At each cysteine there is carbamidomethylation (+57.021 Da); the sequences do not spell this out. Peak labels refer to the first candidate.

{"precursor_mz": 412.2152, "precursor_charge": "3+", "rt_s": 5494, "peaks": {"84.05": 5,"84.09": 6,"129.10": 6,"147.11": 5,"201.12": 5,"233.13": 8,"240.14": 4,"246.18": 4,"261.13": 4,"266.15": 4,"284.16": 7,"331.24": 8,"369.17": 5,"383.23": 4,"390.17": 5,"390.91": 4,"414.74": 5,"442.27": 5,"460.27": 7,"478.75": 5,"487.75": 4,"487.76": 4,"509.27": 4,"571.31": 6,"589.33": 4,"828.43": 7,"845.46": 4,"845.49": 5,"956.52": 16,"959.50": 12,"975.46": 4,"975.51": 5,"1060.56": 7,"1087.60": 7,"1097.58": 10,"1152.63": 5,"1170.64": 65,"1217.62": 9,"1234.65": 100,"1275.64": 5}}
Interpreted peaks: 147.11: y1, 331.24: y3, 460.27: y4, 845.46: y7, 487.76: y8^2, 1087.60: y9, 261.13: b2, 390.17: b3, 975.46: b8, 442.27: y4-H2O, 571.31: y5-H2O, 828.43: y7-NH3, 956.52: y8-H2O, 233.13: a2, 1234.65: precursor, 84.05: immonium E-H2O
Proposed sequence: M(ox)LEQKEEALK (prob. 0.99)
Modified residues: oxidation on M1
Molecular formula: C52H91N13O19S
Theoretical neutral mass: 1233.6275 Da
Intensity explained: 50%
Bond coverage: 7 of 9
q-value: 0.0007
Observed mass: 1233.624 Da
Order not fixed by the main ion series: Q4-E6

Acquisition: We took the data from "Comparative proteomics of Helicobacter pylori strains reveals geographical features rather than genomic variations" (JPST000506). Recorded for this sample: organism: Helicobacter pylori. Peptides were generated by digestion with trypsin.